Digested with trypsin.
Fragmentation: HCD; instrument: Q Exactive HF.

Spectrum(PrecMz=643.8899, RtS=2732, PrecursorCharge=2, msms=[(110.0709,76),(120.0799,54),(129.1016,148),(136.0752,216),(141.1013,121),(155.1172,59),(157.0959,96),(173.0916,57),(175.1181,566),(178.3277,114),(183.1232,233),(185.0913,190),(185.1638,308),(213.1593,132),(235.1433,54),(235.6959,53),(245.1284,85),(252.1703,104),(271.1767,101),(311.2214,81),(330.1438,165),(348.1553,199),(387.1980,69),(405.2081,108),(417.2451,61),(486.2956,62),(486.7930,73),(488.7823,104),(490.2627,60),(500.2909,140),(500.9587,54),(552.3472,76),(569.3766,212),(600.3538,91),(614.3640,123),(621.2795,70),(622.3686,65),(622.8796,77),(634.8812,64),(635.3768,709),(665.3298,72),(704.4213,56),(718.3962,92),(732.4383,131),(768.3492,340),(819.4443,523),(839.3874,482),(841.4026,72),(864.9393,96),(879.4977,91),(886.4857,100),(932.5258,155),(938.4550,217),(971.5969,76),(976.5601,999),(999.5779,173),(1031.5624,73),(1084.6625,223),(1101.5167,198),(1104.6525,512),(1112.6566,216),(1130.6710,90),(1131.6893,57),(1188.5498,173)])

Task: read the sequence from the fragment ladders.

For the precursor at m/z 643.8899 in charge state 2+, the neutral mass is 1285.765 Da.

Take water plus a proton (19.018) as the start and read the y series from the C-terminus:
y1 175.1181: +156.1003 = R
y? 569.3766: +394.2585 = residues left unassigned
y? 732.4383: +163.0617 = Y
y? 879.4977: +147.0594 = F
y? 976.5601: +97.0624 = P
y? 1104.6525: +128.0924 = K
Step from the last y ion to MH+: 182.12 = R with the terminal +26.02

For the b series, read from the N-terminus and start from a proton (1.007):
b1 183.1232: +182.1159 = R with the terminal +26.02
b2 311.2214: +128.0982 = K
b? 718.3962: +407.1748 = residues left unassigned
b? 886.4857: +168.0895 = a gap that fits A + P (order open)
b? 999.5779: +113.0922 = L/I
b? 1112.6566: +113.0787 = L/I
The gap from the last b ion to the whole peptide (MH+, less water) is 156.11, which corresponds to R

Reading, N- to C-terminus: (+26.02)-RKPFY[168.0895 Da]LLR (unresolved stretches are given as masses). L stands for leucine or isoleucine, which have the same mass.

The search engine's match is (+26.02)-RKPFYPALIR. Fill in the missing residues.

168.0895 = PA (calculated 168.090)
Whole peptide: calculated 1285.766 Da, measured 1285.765.

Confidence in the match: probable
Fragment matches: 175.1181 y1 | 569.3766 y5 | 732.4383 y6 | 879.4977 y7 | 976.5601 y8 | 488.7823 y8^2 | 1104.6525 y9 | 183.1232 b1 | 311.2214 b2 | 718.3962 b5 | 886.4857 b7 | 999.5779 b8 | 500.2909 b8^2 | 1112.6566 b9 | 271.1767 y2-NH3 | 552.3472 y5-NH3 | 1084.6625 a9 | 634.8812 p-H2O^2 | 635.3768 p-NH3^2 | 245.1284 internal-PF | 120.0799 Imm-F | 136.0752 Imm-Y